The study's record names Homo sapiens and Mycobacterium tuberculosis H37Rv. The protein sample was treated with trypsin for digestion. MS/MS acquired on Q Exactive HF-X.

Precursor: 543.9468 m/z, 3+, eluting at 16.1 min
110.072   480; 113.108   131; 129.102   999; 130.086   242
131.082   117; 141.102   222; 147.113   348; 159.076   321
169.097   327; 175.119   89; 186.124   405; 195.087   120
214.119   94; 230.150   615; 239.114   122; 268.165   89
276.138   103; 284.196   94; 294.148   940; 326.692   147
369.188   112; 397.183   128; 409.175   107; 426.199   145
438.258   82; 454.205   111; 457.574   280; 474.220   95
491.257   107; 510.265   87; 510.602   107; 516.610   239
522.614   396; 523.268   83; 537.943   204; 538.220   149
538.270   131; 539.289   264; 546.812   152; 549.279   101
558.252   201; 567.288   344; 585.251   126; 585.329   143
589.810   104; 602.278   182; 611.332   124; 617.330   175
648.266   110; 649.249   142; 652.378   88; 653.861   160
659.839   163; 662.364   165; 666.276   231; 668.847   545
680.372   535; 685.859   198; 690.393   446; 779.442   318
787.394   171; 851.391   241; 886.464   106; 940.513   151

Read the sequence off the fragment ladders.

The precursor sits at m/z 543.9468 with charge 3+, so the neutral mass is 1628.819 Da.

The y series is read from the C-terminus and starts from water plus a proton (19.018):
y1 147.113: +128.095 = K
y2 294.148: +147.035 = M(+15.99)
y3 409.175: +115.027 = D
y4 538.220: +129.045 = E
y5 666.276: +128.056 = Q
y6 851.391: +185.115 = K(+57.02)
Whole peptide (MH+) minus the last y ion: 778.43 = a stretch of undetermined residues

b ladder as read from the N-terminus, with a proton (1.007) as the base:
b2 159.076: +158.069 = a gap that fits A + S, or G + T (order open)
b4 397.183: +238.107 = a gap that fits H + T (order open)
b5 454.205: +57.022 = G
b6 567.288: +113.083 = L/I
b7 680.372: +113.084 = L/I
b8 779.442: +99.070 = V

That gives [gap 158.069][gap 238.107]GLLVK[+57.0215]QEDM[+15.9949]K; these steps do not settle the rest. Leu and Ile weigh the same, so both are written L.

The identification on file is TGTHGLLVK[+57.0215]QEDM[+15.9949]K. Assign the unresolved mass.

158.069 = TG (calculated 158.069)
238.107 = TH (calculated 238.107)
Whole peptide: calculated 1628.819 Da, measured 1628.819.

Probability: 0.90
Fragment assignments: imm. H 110.072; y1-H2O 129.102; y1-NH3 130.086; a2 131.082; y1 147.113; b2 159.076; internal HG 195.087; y2-CH4SO 230.150; internal TH 239.114; y2-H2O 276.138; internal GLL 284.196; y2 294.148; a4 369.188; b4 397.183; y3 409.175; y6^2+ 426.199; b5 454.205; y11^3+ 457.574; y4-CH4SO 474.220; y12^3+ 491.257; y13^3+ 510.265; y13^3+ iso1 510.602; precursor-CH4SO^3+ 522.614; y8-H2O^2+ 523.268; precursor-H2O^3+ 537.943; y4 538.220; precursor-NH3^3+ 538.270; b10^2+ 546.812; b6-H2O 549.279; internal K[+57.0215]QED 558.252; b6 567.288; y10-CH4SO^2+ 585.329; y5-CH4SO 602.278; b11^2+ 611.332; y10^2+ 617.330; y5-H2O 648.266; y5-NH3 649.249; a7 652.378; y11-CH4SO^2+ 653.861; b12-H2O^2+ 659.839; b7-H2O 662.364; y5 666.276; b12^2+ 668.847; b7 680.372; y11^2+ 685.859; b8 779.442; y6-CH4SO 787.394; y6 851.391; y7-CH4SO 886.464